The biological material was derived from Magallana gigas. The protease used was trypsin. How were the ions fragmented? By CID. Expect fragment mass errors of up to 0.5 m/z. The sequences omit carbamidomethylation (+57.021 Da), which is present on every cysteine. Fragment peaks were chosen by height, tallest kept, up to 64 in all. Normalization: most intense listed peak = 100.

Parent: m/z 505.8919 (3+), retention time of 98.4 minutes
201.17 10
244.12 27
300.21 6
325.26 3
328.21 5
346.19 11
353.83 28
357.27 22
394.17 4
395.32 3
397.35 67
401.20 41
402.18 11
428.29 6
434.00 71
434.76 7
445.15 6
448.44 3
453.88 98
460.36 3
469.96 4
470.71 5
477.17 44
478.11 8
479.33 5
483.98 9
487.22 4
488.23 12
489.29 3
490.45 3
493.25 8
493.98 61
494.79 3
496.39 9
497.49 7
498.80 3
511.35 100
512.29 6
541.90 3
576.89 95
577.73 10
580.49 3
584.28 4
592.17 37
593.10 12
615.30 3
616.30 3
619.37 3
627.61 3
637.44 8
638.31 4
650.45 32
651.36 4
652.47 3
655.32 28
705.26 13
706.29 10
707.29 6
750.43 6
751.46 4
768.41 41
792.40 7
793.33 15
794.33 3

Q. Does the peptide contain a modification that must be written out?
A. No, there is none to report.

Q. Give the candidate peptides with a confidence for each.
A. ESFMDLSGYHMAK
Certainty: very strong

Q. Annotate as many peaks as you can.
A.
  201.17 y2-NH3
  346.19 b3-H2O
  353.83 y6^2+
  397.35 y7^2+
  434.00 y11^3+ or b8^2+
  453.88 y8^2+
  477.17 b4-H2O
  478.11 b4-H2O M+1
  511.35 y9^2+
  576.89 y10^2+
  584.28 b10^2+
  592.17 b5-H2O
  593.10 b5-H2O M+1
  650.45 y11^2+
  705.26 b6-H2O
  793.33 y7
  794.33 y7 M+1

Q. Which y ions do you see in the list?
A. y6, y7, y8, y9, y10 and y11.

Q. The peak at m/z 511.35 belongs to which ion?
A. The signal at m/z 511.35 is annotated y9^2+: the last 9 residues (DLSGYHMAK), charge 2+.

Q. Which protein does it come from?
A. Non-specific lipid-transfer protein (CGI_10023480, K1QII9), residues 312 to 324 (not unique: other genes encoding it, 3).

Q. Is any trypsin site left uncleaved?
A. No.